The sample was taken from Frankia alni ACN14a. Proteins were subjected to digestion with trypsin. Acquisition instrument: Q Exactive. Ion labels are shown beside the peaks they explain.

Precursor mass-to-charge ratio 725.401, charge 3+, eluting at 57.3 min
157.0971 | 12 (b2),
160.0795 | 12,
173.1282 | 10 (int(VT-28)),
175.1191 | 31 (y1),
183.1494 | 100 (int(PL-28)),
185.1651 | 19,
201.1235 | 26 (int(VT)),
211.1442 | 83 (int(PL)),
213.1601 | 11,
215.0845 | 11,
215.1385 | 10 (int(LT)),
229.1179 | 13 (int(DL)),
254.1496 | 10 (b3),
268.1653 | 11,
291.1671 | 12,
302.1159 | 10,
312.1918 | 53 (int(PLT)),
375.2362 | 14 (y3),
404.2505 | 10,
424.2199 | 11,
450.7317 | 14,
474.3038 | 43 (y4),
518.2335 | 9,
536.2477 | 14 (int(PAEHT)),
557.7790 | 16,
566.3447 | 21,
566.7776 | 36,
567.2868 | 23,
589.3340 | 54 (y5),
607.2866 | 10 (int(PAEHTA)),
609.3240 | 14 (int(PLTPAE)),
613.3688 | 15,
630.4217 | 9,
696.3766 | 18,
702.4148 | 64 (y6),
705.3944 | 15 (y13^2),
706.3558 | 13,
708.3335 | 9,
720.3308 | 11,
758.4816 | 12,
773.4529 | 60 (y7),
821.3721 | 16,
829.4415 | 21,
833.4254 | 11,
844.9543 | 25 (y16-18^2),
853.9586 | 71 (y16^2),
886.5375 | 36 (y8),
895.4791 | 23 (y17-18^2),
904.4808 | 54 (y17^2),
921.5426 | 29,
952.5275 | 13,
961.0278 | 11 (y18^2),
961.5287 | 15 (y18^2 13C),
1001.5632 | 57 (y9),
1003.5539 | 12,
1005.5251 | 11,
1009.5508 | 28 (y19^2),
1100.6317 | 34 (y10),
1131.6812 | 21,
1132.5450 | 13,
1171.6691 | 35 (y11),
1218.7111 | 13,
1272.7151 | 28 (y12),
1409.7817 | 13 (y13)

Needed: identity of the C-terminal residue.
The residue is arginine (R).

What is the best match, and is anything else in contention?
GVPLTPAEHTAVDLALDVVTR (99%)
Likely also present: MTSPLYQLILSGK (2+), giving y3 291.1671, y4 404.2505, y6 630.4217, y7 758.4816, y8 921.5426, y10 1131.6812, y11 1218.7111